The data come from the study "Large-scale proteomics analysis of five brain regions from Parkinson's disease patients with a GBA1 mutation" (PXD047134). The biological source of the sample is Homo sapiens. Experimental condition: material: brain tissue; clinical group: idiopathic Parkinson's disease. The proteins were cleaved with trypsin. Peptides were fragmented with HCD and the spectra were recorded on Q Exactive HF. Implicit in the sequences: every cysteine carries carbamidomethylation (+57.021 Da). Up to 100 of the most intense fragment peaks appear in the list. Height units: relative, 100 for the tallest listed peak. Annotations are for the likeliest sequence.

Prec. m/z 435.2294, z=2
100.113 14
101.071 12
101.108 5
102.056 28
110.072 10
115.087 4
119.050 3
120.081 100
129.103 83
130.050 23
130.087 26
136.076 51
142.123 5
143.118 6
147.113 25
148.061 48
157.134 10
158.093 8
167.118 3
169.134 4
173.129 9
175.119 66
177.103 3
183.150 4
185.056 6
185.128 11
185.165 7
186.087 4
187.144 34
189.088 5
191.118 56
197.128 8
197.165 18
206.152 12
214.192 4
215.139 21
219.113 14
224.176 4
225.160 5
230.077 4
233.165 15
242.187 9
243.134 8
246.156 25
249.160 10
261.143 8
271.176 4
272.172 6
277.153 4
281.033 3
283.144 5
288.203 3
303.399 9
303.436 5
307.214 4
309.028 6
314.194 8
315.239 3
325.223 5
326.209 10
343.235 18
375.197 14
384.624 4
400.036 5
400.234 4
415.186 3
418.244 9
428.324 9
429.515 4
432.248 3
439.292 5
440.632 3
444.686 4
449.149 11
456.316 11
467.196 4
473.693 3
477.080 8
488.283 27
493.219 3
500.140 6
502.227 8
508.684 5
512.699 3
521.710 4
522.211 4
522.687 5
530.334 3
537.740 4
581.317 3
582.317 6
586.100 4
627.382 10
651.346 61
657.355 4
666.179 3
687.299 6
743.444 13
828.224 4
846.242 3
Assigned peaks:
175.119,y1 +R
246.156,y2 +A
375.197,y3 +E
488.283,y4 +L
651.346,y5 +Y
219.113,b2 +AF
158.093,y1-NH3
191.118,a2
102.056,imm E
120.081,imm F
136.076,imm Y
ID: AFYLEAR
P(correct): 0.99
Molecular formula: C41H60N10O11
Theoretical neutral mass: 868.4443 Da
Mass error: -0.1 ppm
Explained intensity: 37%
Protein match: Protein THEM6 (THEM6, Q8WUY1)
Organism: Homo sapiens
Order taken from the database: A1-F2